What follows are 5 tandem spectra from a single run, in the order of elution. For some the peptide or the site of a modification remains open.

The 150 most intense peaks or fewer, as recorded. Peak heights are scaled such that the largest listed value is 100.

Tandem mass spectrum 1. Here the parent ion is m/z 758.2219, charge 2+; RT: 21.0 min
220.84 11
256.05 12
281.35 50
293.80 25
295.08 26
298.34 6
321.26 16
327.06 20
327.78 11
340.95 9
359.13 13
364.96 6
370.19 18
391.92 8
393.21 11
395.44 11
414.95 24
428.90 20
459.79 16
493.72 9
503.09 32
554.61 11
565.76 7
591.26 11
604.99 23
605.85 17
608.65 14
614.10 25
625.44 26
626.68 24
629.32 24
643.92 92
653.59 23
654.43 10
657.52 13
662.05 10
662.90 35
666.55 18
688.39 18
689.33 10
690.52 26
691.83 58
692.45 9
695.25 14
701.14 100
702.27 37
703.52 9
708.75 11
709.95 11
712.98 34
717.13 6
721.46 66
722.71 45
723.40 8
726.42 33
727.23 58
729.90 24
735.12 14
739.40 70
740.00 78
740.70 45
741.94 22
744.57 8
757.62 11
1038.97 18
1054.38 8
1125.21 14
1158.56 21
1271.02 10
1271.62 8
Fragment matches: none
Matches: no peptide assigned
Precursor neutral mass: 1514.429 Da

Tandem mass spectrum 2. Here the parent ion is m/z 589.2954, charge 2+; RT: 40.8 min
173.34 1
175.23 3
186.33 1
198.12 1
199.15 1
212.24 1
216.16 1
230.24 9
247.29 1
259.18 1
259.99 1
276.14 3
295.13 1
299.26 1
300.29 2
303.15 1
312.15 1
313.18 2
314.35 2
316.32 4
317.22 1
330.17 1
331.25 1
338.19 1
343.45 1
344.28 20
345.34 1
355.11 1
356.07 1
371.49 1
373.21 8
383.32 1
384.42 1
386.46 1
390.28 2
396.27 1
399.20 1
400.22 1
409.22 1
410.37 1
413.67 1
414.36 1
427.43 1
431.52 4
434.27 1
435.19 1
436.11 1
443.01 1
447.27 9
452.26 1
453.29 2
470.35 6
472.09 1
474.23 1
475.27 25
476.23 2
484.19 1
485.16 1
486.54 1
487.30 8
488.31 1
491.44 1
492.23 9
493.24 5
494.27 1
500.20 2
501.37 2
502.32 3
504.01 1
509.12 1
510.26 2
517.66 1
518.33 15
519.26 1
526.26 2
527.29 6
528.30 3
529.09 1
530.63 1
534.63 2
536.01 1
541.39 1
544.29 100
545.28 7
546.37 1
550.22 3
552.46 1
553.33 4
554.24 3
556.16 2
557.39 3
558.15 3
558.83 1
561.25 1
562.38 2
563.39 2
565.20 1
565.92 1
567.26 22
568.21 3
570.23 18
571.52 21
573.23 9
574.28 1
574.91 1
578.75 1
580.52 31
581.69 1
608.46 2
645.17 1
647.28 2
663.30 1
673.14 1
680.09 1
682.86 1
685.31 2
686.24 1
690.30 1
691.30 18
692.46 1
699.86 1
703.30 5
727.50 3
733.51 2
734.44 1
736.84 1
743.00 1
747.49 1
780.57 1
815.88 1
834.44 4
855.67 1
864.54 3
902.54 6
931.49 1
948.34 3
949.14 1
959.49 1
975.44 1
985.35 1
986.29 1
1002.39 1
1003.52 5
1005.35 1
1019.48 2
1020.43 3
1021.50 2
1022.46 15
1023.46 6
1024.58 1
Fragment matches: 175.23: y1, 276.14: y2, 316.32: a1, 344.28: b1, 373.21: y3-NH3, 447.27: a2, 470.35: y4-NH3, 475.27: b2, 476.23: b2 13C, 487.30: y4, 488.31: y4 13C, 562.38: a3, 573.23: b3-NH3, 574.28: b3-NH3 13C, 580.52: precursor-H2O(2+), 691.30: b4, 692.46: b4 13C, 703.30: y6, 834.44: y7, 902.54: b6, 1003.52: b7
Matches:
#1 (+229.16)-NMDTPNTR: fairly high
Explained intensity: 31% | Bond coverage: 5 of 7 | Organism: Paratrimastix pyriformis | Precursor neutral mass: 1176.576 Da

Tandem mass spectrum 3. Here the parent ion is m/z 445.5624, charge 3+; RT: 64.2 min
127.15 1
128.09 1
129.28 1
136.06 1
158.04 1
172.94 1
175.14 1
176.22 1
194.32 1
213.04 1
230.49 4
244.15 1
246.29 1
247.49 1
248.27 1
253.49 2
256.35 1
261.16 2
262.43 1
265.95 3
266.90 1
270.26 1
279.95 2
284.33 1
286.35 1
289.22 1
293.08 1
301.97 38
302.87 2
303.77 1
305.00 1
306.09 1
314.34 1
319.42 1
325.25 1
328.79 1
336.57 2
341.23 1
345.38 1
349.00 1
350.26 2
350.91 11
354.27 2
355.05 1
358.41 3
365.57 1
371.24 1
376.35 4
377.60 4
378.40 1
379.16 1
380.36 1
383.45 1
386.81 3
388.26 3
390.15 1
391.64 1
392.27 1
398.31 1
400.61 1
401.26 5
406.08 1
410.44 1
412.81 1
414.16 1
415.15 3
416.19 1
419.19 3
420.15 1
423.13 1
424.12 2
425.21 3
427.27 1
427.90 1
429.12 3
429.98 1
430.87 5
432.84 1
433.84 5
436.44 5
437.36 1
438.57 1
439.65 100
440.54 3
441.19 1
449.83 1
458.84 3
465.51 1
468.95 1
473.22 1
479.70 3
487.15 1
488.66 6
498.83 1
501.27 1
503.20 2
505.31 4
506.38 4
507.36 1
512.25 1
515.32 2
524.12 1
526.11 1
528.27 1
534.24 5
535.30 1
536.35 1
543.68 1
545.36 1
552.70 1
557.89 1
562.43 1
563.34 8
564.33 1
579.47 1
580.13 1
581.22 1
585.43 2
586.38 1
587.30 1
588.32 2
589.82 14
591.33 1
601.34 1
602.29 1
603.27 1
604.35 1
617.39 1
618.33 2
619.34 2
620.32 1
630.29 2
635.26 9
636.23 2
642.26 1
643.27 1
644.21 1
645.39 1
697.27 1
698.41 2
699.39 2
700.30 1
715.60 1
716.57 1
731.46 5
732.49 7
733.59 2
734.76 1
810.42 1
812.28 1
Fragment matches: 350.91: b4(2+), 386.81: y6(2+), 419.19: y3, 420.15: y3 13C, 439.65: precursor-H2O(3+), 458.84: b6(2+), 534.24: y4, 535.30: y4 13C, 563.34: b3, 564.33: b3 13C, 635.26: y5, 636.23: y5 13C
Matches:
#1 (+229.16)-GFEHTDLMR: low
Precursor neutral mass: 1333.665 Da

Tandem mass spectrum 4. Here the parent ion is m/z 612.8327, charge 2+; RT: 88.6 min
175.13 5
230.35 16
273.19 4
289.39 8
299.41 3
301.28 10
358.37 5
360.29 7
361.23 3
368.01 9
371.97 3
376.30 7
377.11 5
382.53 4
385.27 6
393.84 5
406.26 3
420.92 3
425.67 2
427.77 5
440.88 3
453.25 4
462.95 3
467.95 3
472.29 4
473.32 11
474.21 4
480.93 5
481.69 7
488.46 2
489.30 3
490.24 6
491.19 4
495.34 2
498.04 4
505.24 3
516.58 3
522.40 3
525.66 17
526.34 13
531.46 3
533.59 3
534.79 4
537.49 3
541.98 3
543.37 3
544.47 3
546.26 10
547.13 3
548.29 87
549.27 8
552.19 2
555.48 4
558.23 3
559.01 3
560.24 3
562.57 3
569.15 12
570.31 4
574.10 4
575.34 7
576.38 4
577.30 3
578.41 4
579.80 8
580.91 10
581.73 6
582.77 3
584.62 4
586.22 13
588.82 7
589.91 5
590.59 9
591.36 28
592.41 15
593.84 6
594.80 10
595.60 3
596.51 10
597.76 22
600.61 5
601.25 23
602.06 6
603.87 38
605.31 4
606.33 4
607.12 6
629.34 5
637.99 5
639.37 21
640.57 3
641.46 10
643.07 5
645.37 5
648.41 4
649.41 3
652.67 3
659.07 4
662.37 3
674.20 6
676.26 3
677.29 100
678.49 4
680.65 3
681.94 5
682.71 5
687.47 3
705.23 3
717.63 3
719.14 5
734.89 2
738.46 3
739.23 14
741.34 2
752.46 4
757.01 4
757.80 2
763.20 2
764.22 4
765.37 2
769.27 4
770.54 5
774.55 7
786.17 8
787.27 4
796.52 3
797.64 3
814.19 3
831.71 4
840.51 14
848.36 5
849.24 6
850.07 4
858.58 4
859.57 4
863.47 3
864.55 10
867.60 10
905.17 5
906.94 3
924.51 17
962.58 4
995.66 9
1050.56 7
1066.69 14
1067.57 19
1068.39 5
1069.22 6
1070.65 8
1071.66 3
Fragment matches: 175.13: y1, 368.01: y6(2+) or y3-NH3, 385.27: y3, 473.32: b2-H2O, 548.29: y4, 549.27: y4 13C, 603.87: precursor-H2O(2+), 677.29: b4, 678.49: b4 13C, 840.51: b5, 848.36: y7, 1050.56: b7
Matches:
#1 (+229.16)-FNADYPLR: very low
Precursor neutral mass: 1223.651 Da

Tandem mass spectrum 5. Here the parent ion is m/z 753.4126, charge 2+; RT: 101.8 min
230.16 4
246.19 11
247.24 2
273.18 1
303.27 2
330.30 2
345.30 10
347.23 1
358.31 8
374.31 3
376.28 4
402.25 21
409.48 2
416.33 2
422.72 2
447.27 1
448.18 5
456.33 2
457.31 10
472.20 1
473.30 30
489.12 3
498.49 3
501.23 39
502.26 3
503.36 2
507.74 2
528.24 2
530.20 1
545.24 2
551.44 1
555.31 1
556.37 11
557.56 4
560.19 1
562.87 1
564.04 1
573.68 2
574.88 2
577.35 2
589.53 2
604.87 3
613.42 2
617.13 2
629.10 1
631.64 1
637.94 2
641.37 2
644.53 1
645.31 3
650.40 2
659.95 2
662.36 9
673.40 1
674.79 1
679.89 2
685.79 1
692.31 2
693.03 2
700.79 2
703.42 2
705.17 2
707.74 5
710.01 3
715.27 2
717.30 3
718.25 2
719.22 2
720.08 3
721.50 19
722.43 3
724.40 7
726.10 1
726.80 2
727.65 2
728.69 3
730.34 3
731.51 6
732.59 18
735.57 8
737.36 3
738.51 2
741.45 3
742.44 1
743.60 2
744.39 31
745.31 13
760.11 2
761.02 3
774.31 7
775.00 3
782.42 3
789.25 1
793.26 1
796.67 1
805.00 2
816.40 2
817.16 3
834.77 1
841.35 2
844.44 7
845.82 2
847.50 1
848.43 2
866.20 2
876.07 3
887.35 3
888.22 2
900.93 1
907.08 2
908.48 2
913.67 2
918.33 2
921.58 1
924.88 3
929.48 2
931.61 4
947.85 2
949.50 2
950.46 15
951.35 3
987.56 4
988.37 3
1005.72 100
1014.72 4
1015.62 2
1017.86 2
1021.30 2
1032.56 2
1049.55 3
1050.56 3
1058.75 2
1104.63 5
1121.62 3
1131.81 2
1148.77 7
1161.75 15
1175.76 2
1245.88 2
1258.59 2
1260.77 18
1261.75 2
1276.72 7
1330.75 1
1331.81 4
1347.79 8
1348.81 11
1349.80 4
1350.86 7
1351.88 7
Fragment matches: 246.19: y2, 345.30: b1, 374.31: a2, 402.25: b2, 457.31: y4-NH3, 473.30: a3, 501.23: b3, 502.26: b3 13C, 645.31: y6-NH3, 662.36: y6, 744.39: precursor-H2O(2+), 844.44: b6, 931.61: b7, 987.56: y9-H2O, 988.37: y9-H2O 13C, 1005.72: y9, 1014.72: b8-H2O, 1015.62: b8-H2O 13C, 1104.63: y10, 1131.81: b9, 1161.75: y11, 1260.77: b10, 1261.75: b10 13C, 1331.81: b11
Matches:
#1 (+229.16)-DGVPFVSTVEAR: high
Explained intensity: 46% | Bond coverage: 8 of 11 | Organism: Paratrimastix pyriformis | Precursor neutral mass: 1504.811 Da

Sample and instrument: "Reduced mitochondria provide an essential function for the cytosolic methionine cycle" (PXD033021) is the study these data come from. Sample source (organism): Paratrimastix pyriformis. Conditions of this sample: material: cells; tmt channels: differential centrifugation subcellular fractions (LOPIT). Cleaved with trypsin. For these measurements the instrument was Orbitrap Fusion and fragmentation was done by CID. The fragment scans are low resolution (about ±0.5 m/z).